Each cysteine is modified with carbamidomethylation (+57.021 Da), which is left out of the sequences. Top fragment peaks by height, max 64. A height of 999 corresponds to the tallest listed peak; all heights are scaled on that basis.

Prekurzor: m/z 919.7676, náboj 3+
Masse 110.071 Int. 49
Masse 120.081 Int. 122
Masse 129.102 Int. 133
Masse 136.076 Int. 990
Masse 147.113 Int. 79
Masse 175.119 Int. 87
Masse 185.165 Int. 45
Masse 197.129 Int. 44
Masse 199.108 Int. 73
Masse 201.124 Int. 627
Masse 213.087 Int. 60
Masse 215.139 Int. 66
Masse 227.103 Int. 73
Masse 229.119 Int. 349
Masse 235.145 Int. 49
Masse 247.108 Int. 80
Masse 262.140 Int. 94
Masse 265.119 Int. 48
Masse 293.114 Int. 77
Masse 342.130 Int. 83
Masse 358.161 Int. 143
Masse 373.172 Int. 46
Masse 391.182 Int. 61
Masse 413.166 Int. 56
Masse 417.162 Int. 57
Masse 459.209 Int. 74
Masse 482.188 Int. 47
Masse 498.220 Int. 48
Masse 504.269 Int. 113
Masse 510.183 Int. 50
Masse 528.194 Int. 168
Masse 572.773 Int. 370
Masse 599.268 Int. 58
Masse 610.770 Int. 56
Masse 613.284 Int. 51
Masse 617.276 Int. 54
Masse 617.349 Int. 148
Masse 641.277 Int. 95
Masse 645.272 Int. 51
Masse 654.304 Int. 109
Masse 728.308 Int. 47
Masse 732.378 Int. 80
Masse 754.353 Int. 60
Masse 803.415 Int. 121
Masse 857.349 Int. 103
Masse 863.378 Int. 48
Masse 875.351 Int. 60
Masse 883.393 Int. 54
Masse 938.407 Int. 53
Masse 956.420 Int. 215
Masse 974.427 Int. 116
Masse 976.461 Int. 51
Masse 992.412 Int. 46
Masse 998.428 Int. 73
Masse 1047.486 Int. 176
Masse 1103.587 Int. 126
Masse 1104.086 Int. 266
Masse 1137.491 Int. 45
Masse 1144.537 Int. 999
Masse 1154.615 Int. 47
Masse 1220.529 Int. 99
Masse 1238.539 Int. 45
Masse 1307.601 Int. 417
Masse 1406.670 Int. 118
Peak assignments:
  147.11 y1 +K
  262.14 y2 +D
  391.18 y3 +E
  504.27 y4 +L
  617.35 y5 +L
  732.38 y6 +D
  803.42 y7 +A
  1047.49 y9 +ED
  1144.54 y10 +P
  572.77 y10(2+)
  1307.60 y11 +Y
  654.30 y11(2+)
  1406.67 y12 +V
  229.12 b2 +DL
  358.16 b3 +E
  459.21 b4 +T
  645.27 b6 +GE
  974.43 b9 +ETV
  1137.49 b10 +Y
  1238.54 b11 +T
  129.10 y1-H2O
  373.17 y3-H2O
  498.22 b5-H2O
  857.35 b8-H2O
  956.42 b9-H2O
  1220.53 b11-H2O
  201.12 a2
  617.28 a6
  197.13 int TL-H2O
  199.11 int PE-CO
  215.14 int TL
  227.10 int PE
  247.11 int YT-H2O
  265.12 int YT
  342.13 int PED
  413.17 int PEDA
  417.16 int ETGE
  528.19 int PEDAD
  641.28 int PEDADL
  136.08 imm. Y
First choice: DLETGEETVYTLVYPEDADLLEDK - confident
Mods: none
Elemental formula: C121H185N25O48
Calculated mass: 2756.2804 Da
Precursor error: +0.2 ppm
Bonds covered: 18 of 23

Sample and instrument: Enzyme: trypsin. The fragmentation method was HCD, and the measurements were made on Orbitrap Exploris 480.